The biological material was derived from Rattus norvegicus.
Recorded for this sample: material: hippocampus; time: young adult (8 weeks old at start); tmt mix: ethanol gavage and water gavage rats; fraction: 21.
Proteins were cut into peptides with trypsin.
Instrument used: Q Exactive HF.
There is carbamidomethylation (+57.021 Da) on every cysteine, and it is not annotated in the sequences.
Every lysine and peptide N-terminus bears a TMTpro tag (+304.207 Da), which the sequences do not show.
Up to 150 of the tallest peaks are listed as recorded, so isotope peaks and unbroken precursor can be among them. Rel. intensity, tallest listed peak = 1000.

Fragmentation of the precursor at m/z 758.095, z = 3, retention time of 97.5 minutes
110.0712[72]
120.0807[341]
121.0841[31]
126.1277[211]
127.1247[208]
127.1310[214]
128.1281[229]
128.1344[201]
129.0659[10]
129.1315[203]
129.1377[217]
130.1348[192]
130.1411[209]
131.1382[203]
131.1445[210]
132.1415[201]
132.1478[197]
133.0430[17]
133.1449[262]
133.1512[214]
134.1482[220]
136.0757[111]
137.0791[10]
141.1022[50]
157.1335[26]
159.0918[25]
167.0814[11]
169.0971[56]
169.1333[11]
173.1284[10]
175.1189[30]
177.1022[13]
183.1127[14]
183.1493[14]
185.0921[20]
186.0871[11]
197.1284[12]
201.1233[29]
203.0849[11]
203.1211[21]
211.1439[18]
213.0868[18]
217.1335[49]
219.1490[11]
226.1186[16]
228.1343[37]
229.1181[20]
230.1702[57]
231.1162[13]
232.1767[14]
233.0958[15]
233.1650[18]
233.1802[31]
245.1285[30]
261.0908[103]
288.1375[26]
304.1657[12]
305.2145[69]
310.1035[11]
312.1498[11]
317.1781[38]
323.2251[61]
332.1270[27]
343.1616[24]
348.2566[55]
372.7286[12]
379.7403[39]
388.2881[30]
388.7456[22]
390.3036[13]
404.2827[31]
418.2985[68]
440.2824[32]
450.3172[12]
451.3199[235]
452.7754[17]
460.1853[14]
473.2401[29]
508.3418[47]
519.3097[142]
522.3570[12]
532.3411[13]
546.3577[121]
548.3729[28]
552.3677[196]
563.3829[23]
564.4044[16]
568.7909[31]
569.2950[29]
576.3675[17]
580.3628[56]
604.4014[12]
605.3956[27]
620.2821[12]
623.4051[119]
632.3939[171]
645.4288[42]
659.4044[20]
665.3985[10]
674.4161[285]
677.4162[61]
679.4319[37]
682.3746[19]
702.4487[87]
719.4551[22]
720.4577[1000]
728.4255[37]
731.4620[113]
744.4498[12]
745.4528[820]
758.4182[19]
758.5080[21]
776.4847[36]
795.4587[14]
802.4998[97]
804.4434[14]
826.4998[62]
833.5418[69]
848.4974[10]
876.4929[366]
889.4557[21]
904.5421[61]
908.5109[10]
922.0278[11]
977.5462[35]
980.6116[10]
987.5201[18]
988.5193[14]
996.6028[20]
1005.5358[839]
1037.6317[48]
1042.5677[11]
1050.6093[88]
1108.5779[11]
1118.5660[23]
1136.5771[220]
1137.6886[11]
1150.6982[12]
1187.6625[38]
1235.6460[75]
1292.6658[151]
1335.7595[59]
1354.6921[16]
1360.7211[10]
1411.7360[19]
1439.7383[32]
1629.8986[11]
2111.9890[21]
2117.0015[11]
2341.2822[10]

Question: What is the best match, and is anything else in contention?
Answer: LQQAMEMVGFLPATK (0.99)

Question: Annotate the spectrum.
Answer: 720.4577 [y(4)], 1005.5358 [b(6)], 745.4528 [b(4)], 876.4929 [b(5)], 120.0807 [imm. F], 674.4161 [b(3)], 133.1449 [reporter], 451.3199 [y(1)], 128.1281 [reporter], 134.1482 [reporter], 1136.5771 [b(7)], 129.1377 [reporter], 133.1512 [reporter], 127.1310 [reporter], 126.1277 [reporter], 131.1445 [reporter], 130.1411 [reporter], 127.1247 [reporter], 129.1315 [reporter], 131.1382 [reporter], 132.1415 [reporter], 128.1344 [reporter], 132.1478 [reporter], 552.3677 [y(2)], 130.1348 [reporter], 1292.6658 [b(9)], 546.3577 [b(2)], 623.4051 [y(3)], 261.0908 [internal ME], 702.4487 [y(4)-H2O], 1235.6460 [b(8)], 305.2145 [whole tag], 833.5418 [y(5)], 418.2985 [b(1)], 169.0971 [internal PA], 141.1022 [internal PA-CO], 1037.6317 [y(7)], 728.4255 [b(4)-NH3], 977.5462 [a(6)], 1439.7383 [b(10)], 121.0841 [imm. F M+1], 332.1270 [internal AME], 605.3956 [y(3)-H2O], 288.1375 [internal MVG], 1118.5660 [b(7)-H2O], 203.1211 [internal MV-CO], 1411.7360 [a(10)], 211.1439 [internal LP], 987.5201 [b(6)-H2O], 233.0958 [internal ME-CO], 183.1493 [internal LP-CO], 460.1853 [internal QAME], 988.5193 [b(6)-H2O M+1], 231.1162 [internal MV], 390.3036 [a(1)], 304.1657 [internal VGF], 203.0849 [internal AM], 1108.5779 [a(7)], 980.6116 [y(6)], 848.4974 [a(5)]